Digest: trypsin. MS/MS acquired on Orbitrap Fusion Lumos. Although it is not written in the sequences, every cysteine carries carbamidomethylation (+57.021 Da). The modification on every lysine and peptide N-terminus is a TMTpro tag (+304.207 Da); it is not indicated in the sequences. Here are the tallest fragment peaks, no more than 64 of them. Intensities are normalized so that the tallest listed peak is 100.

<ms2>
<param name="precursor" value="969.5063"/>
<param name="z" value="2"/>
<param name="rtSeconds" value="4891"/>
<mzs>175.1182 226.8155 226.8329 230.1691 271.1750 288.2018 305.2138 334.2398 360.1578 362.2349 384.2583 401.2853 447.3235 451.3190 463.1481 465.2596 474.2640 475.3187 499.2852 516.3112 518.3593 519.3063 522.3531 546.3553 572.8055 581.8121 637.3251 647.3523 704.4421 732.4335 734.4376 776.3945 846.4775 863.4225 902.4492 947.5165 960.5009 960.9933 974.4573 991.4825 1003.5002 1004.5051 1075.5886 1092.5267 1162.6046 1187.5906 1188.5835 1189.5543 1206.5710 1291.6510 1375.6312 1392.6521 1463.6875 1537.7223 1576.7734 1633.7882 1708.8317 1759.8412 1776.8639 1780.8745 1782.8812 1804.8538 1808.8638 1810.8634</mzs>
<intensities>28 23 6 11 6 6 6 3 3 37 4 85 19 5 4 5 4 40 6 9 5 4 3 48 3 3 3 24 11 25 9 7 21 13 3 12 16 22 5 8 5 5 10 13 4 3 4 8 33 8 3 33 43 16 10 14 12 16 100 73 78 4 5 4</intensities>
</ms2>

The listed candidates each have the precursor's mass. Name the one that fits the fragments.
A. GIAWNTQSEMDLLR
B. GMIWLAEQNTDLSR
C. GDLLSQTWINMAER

Choice A, GIAWNTQSEMDLLR. Matched b and y fragment ions: 23 for A, 3 for B and 3 for C.

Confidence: 0.99
Fragment ions:
* 401.2853 = y3
* 546.3553 = b3
* 1463.6875 = y12
* 475.3187 = b2
* 362.2349 = b1
* 1392.6521 = y11
* 1206.5710 = y10
* 175.1182 = y1
* 732.4335 = b4
* 647.3523 = y5
* 960.9933 = p-17^2
* 846.4775 = b5
* 447.3235 = a2
* 960.5009 = p-18^2
* 1537.7223 = b11
* 1633.7882 = b12-17
* 1092.5267 = y9
* 863.4225 = y7
* 947.5165 = b6
* 704.4421 = a4
* 1576.7734 = y13
* 1075.5886 = b7
* 516.3112 = y4
* 991.4825 = y8
* 1189.5543 = y10-17
* 1291.6510 = b9
* 776.3945 = y6
* 271.1750 = y2-17
* 288.2018 = y2
* 499.2852 = y4-17
* 305.2138 = whole tag
* 518.3593 = a3
* 974.4573 = y8-17
* 1162.6046 = b8
* 463.1481 = internal SEMD
* 384.2583 = y3-17
* 360.1578 = internal MDL
* 1375.6312 = y11-17
* 334.2398 = a1